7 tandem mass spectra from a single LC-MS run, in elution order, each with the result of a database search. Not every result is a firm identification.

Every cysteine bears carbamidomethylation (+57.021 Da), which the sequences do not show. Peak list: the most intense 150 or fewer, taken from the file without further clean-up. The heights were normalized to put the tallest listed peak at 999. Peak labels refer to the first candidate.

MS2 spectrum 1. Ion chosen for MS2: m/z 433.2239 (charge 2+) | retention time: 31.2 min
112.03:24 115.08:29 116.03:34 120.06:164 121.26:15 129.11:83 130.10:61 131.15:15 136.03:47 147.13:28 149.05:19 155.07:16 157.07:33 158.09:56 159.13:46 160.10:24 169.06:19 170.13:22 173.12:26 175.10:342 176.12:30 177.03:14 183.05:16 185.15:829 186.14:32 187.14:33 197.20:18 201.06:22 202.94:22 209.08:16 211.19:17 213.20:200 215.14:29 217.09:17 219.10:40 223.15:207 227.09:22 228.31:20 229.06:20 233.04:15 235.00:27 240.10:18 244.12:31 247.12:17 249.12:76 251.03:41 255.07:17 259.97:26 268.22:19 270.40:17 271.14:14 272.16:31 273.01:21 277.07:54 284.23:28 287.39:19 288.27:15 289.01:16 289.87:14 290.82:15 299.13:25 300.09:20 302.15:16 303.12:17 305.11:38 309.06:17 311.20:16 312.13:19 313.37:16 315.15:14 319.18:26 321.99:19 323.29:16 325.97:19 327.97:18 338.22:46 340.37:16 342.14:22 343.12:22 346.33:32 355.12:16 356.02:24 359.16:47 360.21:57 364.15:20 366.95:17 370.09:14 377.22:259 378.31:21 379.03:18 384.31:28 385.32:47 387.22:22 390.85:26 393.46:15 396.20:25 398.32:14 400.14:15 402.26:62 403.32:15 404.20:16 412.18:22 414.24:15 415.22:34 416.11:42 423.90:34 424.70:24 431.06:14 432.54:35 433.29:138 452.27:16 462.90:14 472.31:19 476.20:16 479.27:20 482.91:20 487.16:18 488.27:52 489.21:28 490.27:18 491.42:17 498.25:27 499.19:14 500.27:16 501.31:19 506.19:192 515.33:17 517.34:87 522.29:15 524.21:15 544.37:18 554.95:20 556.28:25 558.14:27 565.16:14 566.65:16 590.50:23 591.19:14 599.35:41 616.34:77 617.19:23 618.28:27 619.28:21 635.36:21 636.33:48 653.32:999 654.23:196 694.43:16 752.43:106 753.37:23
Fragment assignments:
* 175.10 = y1 +R
* 377.22 = y3 +SD
* 506.19 = y4 +E
* 653.32 = y5 +F
* 752.43 = y6 +V
* 213.20 = b2 +IV
* 158.09 = y1-NH3
* 272.16 = y2-H2O
* 359.16 = y3-H2O
* 488.27 = y4-H2O
* 636.33 = y5-NH3
* 185.15 = a2
* 120.06 = immonium F
* 378.31 = y3 13C
* 654.23 = y5 13C
* 753.37 = y6 13C
Top candidate: IVFESDR
Certainty: 0.99
Molecular formula: C38H60N10O13

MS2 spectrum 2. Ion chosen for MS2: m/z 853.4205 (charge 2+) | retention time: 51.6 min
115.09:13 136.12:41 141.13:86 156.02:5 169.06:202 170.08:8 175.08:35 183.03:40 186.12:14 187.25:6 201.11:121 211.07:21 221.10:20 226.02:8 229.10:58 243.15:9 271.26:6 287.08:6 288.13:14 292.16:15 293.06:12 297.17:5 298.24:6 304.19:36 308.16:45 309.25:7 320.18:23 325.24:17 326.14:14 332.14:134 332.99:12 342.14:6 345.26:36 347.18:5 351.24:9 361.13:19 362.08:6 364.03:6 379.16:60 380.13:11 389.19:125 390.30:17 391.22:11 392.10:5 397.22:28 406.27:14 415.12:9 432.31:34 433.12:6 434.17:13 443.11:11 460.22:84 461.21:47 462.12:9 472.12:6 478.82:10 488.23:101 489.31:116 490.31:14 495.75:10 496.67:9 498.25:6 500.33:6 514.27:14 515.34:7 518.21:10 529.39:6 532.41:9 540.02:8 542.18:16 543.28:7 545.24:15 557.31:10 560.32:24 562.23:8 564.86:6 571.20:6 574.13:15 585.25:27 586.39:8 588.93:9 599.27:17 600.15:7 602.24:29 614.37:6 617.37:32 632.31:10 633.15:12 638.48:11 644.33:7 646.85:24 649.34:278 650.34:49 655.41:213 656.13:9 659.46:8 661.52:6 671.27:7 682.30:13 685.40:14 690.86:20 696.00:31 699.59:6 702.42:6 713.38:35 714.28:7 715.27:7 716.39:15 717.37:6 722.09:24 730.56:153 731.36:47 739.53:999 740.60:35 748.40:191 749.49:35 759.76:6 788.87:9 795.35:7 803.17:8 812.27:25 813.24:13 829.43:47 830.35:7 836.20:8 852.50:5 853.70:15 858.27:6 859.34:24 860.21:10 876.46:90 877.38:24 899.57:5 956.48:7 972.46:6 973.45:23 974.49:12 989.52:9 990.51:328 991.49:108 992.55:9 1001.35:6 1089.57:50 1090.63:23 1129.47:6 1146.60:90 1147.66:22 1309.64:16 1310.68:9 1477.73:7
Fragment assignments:
* 175.08 = y1 +R
* 345.26 = y3 +GL
* 432.31 = y4 +S
* 489.31 = y5 +G
* 649.34 = y6 +C
* 748.40 = y7 +V
* 876.46 = y8 +Q
* 990.51 = y9 +N
* 1089.57 = y10 +V
* 1146.60 = y11 +G
* 655.41 = y12++ +Y
* 690.86 = y13++ +A
* 739.53 = y14++ +P
* 229.10 = b2 +EV
* 397.22 = b4 +PA
* 560.32 = b5 +Y
* 617.37 = b6 +G
* 859.34 = y8-NH3
* 973.45 = y9-NH3
* 730.56 = y14-H2O++
* 211.07 = b2-H2O
* 308.16 = b3-H2O
* 379.16 = b4-H2O
* 812.27 = b8-H2O
* 201.11 = a2
* 136.12 = immonium Y
* 380.13 = b4-H2O 13C
* 433.12 = y4 13C
* 490.31 = y5 13C
* 650.34 = y6 13C
* 749.49 = y7 13C
* 813.24 = b8-H2O 13C
* 860.21 = y8-NH3 13C
* 877.38 = y8 13C
* 974.49 = y9-NH3 13C
* 991.49 = y9 13C
* 1090.63 = y10 13C
* 1147.66 = y11 13C
Top candidate: EVPAYGVNQVCGSGLR
Certainty: 0.99
Molecular formula: C72H116N22O24S

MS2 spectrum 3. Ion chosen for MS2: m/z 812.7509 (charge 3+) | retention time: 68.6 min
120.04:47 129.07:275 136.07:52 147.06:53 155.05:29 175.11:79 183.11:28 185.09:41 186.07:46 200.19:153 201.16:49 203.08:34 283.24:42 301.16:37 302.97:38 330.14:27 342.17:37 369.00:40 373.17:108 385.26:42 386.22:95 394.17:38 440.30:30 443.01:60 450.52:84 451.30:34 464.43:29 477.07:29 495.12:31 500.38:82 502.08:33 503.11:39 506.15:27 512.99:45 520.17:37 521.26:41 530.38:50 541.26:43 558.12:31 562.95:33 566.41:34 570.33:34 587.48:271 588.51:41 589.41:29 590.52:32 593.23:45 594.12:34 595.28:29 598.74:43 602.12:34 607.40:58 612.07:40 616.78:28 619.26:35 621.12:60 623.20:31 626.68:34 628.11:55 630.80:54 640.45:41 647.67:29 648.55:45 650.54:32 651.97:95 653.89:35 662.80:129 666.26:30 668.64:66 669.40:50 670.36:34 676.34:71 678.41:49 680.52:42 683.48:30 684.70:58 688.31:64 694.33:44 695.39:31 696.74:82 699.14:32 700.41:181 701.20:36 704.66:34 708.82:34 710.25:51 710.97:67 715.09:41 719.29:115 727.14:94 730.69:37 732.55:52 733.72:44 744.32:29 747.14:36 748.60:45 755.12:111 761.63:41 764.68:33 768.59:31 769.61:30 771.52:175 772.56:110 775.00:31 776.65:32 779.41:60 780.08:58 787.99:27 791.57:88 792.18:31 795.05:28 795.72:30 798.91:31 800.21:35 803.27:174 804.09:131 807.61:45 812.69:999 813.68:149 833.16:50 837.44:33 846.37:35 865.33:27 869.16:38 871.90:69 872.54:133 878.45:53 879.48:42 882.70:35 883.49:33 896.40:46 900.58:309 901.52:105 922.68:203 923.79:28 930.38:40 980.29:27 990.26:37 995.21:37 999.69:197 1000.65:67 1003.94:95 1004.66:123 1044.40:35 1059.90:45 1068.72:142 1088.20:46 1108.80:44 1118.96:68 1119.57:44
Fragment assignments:
* 175.11 = y1 +R
* 530.38 = y4 +NLK
* 587.48 = y5 +G
* 700.41 = y6 +L
* 771.52 = y7 +A
* 900.58 = y8 +E
* 999.69 = y9 +V
* 621.12 = y11++ +QL
* 678.41 = y12++ +D
* 922.68 = y17++
* 1003.94 = y18++ +Y
* 1068.72 = y19++ +E
* 200.19 = b2 +AK
* 301.16 = b3 +T
* 694.33 = b6 +EYT
* 662.80 = b12++
* 719.29 = b13++ +L
* 869.16 = b16++ +VEA
* 755.12 = b21+++
* 683.48 = y6-NH3
* 183.11 = b2-NH3
* 283.24 = b3-H2O
* 676.34 = b6-H2O
* 136.07 = immonium Y
* 588.51 = y5 13C
* 772.56 = y7 13C
* 901.52 = y8 13C
* 1000.65 = y9 13C
Top candidate: AKTEYTGQSDDQLVEALGNLKR
Certainty: 0.99
Molecular formula: C103H170N30O38

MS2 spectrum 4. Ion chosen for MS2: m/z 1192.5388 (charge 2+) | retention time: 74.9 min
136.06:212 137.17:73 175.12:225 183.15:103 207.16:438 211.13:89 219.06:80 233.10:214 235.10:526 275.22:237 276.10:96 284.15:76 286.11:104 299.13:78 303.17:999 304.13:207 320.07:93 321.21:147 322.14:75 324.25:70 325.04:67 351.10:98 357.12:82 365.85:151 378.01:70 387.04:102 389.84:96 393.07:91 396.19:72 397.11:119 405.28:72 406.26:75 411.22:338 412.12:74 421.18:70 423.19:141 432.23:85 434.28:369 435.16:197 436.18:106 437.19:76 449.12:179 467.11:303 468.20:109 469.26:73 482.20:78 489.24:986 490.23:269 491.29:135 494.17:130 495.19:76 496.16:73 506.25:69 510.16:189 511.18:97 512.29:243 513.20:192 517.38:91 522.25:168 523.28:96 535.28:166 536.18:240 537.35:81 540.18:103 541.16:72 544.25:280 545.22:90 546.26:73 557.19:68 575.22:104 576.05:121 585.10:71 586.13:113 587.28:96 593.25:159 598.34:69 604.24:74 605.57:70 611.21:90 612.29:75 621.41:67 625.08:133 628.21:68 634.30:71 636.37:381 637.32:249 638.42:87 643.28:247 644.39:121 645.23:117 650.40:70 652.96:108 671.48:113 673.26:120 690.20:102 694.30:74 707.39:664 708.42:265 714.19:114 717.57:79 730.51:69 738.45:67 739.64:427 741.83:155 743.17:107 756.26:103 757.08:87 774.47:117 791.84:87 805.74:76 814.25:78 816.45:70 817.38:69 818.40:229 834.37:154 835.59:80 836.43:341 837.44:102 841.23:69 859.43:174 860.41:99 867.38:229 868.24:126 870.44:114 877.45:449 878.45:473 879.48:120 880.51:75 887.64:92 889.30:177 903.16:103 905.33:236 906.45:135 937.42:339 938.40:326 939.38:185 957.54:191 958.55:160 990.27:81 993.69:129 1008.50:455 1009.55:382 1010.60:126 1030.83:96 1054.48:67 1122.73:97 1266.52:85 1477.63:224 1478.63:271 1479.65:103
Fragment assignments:
* 175.12 = y1 +R
* 303.17 = y2 +Q
* 432.23 = y3 +E
* 489.24 = y4 +G
* 636.37 = y5 +F
* 707.39 = y6 +A
* 836.43 = y7 +E
* 937.42 = y8 +T
* 1008.50 = y9 +A
* 1477.63 = y14
* 739.64 = y14++
* 235.10 = b2 +AY
* 467.11 = b4 +MT
* 818.40 = y7-H2O
* 449.12 = b4-H2O
* 536.18 = b5-H2O
* 207.16 = a2
* 136.06 = immonium Y
* 468.20 = b4 13C
* 490.23 = y4 13C
* 537.35 = b5-H2O 13C
* 708.42 = y6 13C
* 837.44 = y7 13C
Top candidate: AYMTSH[Oxidation]SIPDGSIATEAFGEQR
Certainty: 0.60
Competing matches: AYM[Oxidation]TSHSIPDGSIATEAFGEQR (0.30)
Too few site-determining ions to place the modification firmly.

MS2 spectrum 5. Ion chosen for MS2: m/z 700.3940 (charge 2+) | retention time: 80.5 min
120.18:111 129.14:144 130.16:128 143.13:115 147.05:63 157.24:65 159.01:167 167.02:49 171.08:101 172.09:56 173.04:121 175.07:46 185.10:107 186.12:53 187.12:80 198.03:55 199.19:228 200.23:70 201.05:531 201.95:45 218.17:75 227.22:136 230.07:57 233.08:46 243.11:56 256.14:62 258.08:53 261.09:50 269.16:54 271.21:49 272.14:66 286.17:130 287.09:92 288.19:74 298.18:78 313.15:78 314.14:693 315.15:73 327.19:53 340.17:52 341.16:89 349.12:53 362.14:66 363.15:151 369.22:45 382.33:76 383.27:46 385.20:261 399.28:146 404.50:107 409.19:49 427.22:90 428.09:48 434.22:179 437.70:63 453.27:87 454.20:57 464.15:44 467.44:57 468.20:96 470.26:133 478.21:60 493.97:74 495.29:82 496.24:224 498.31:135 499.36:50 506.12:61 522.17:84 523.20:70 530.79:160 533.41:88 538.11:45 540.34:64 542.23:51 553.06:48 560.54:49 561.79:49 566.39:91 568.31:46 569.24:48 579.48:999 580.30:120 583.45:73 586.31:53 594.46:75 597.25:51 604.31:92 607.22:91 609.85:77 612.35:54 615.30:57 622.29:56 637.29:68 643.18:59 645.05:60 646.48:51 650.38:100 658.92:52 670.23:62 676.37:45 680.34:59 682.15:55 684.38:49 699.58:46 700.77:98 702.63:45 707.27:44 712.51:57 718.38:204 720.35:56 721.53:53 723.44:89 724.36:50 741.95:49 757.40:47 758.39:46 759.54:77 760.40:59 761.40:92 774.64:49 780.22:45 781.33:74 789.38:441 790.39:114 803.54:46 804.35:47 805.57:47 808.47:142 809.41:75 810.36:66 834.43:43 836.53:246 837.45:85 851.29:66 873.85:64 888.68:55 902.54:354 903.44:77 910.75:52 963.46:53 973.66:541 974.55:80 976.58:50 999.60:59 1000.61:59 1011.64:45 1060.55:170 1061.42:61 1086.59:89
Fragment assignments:
* 147.05 = y1 +K
* 363.15 = y3 +SE
* 434.22 = y4 +A
* 533.41 = y5 +V
* 604.31 = y6 +A
* 718.38 = y7 +N
* 789.38 = y8 +A
* 902.54 = y9 +I
* 973.66 = y10 +A
* 1086.59 = y11 +I
* 201.05 = b2 +AE
* 314.14 = b3 +L
* 427.22 = b4 +I
* 498.31 = b5 +A
* 129.14 = y1-H2O
* 586.31 = y6-H2O
* 409.19 = b4-H2O
* 173.04 = a2
* 286.17 = a3
* 399.28 = a4
* 470.26 = a5
* 583.45 = a6
* 499.36 = b5 13C
* 790.39 = y8 13C
* 903.44 = y9 13C
* 974.55 = y10 13C
Top candidate: AELIAIANAVASEK
Certainty: 0.99
Molecular formula: C61H106N16O21

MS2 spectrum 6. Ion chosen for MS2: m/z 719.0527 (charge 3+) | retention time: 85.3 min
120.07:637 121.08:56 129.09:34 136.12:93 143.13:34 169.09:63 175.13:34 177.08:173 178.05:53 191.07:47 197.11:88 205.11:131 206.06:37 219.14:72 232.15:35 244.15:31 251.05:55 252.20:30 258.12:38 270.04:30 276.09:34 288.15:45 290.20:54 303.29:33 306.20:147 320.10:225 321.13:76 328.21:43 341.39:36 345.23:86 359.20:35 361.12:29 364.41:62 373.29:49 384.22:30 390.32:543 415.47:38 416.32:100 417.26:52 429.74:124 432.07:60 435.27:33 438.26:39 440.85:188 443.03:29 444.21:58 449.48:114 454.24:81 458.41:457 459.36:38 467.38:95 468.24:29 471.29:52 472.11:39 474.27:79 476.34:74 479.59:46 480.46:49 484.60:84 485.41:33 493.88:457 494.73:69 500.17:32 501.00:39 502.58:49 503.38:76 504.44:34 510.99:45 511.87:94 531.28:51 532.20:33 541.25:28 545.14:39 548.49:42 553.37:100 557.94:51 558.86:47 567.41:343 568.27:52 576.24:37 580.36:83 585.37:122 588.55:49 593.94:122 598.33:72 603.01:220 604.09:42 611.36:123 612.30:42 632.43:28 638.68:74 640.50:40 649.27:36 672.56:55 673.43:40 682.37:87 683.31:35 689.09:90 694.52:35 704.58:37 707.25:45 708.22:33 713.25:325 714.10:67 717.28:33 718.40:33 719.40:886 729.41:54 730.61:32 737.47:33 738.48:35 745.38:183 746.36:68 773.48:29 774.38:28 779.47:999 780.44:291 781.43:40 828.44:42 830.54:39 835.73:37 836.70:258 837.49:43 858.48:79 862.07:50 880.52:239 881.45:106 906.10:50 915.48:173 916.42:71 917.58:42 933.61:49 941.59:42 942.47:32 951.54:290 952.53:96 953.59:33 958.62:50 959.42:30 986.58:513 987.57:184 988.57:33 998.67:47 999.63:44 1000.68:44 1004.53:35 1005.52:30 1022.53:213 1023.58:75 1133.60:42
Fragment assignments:
* 175.13 = y1 +R
* 232.15 = y2 +G
* 345.23 = y3 +L
* 474.27 = y4 +E
* 611.36 = y5 +H
* 306.20 = y5++
* 682.37 = y6 +A
* 779.47 = y7 +P
* 390.32 = y7++
* 880.52 = y8 +T
* 440.85 = y8++
* 951.54 = y9 +A
* 1022.53 = y10 +A
* 511.87 = y10++
* 585.37 = y11++ +F
* 258.12 = b2 +RT
* 454.24 = b4 +PV
* 598.33 = b6 +GS
* 745.38 = b7 +F
* 858.48 = b8 +L
* 429.74 = b8++
* 915.48 = b9 +G
* 458.41 = b9++
* 986.58 = b10 +A
* 493.88 = b10++
* 1133.60 = b11 +F
* 567.41 = b11++
* 603.01 = b12++ +A
* 689.09 = b14++ +AT
* 580.36 = b6-H2O
* 593.94 = b12-H2O++
* 713.25 = precursor-H2O+++
* 120.07 = immonium F
* 612.30 = y5 13C
* 683.31 = y6 13C
* 746.36 = b7 13C
* 780.44 = y7 13C
* 881.45 = y8 13C
* 916.42 = b9 13C
* 952.53 = y9 13C
* 987.57 = b10 13C
* 1023.58 = y10 13C
Top candidate: RTPVGSFLGAFAATPAHELGR
Certainty: 0.99
Molecular formula: C97H151N29O27

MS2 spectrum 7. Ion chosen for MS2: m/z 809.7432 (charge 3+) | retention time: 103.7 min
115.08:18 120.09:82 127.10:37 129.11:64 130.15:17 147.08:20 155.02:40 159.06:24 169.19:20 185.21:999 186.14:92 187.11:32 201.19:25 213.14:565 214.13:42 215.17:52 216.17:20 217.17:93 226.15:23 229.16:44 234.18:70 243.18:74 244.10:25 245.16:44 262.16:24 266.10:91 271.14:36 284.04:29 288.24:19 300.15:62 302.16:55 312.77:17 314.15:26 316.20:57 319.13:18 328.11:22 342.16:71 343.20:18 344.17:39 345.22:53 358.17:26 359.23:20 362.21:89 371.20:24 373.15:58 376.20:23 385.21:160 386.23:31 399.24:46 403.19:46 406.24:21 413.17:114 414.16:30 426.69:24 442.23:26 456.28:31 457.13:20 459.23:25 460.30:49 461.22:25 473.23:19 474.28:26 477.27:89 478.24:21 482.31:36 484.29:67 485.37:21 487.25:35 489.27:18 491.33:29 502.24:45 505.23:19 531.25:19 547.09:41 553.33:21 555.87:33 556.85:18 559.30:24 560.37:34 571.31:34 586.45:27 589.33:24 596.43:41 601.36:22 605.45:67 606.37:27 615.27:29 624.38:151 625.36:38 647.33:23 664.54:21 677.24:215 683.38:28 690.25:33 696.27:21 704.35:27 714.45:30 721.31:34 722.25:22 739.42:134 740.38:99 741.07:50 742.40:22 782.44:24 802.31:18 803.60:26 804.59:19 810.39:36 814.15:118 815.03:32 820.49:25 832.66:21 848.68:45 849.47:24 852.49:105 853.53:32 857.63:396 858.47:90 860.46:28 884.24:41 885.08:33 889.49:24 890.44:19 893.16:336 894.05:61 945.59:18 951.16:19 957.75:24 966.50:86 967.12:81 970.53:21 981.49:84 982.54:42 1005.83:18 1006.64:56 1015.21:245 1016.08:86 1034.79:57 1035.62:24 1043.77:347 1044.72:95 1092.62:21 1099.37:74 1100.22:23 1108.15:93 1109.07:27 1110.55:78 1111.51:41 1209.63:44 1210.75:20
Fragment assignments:
* 147.08 = y1 +K
* 234.18 = y2 +S
* 362.21 = y3 +K
* 477.27 = y4 +D
* 624.38 = y5 +F
* 739.42 = y6 +D
* 852.49 = y7 +L
* 981.49 = y8 +E
* 1110.55 = y9 +E
* 1209.63 = y10 +V
* 683.38 = y12++ +GV
* 814.15 = y14++ +FN
* 857.63 = y15++ +S
* 893.16 = y16++ +A
* 966.50 = y17++ +F
* 1015.21 = y18++ +P
* 677.24 = y18+++
* 1043.77 = y19++ +G
* 1108.15 = y20++ +E
* 213.14 = b2 +VL
* 342.16 = b3 +E
* 399.24 = b4 +G
* 714.45 = b7 +PFA
* 217.17 = y2-NH3
* 459.23 = y4-H2O
* 721.31 = y6-H2O
* 185.21 = a2
* 120.09 = immonium F
* 853.53 = y7 13C
* 982.54 = y8 13C
* 1111.51 = y9 13C
* 1210.75 = y10 13C
Top candidate: VLEGPFASFNGVVEELDFDKSK
Certainty: 0.99
Molecular formula: C111H167N25O36

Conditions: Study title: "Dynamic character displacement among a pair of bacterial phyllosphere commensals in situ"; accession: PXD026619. Species in the dataset: Rhizobium sp. Leaf68 and Sphingomonas sp. Leaf257. Peptides were generated by digestion with trypsin. The instrument in this experiment was Orbitrap Fusion; ions were fragmented by HCD. Fragment masses are of low resolution, good to about 0.5 m/z.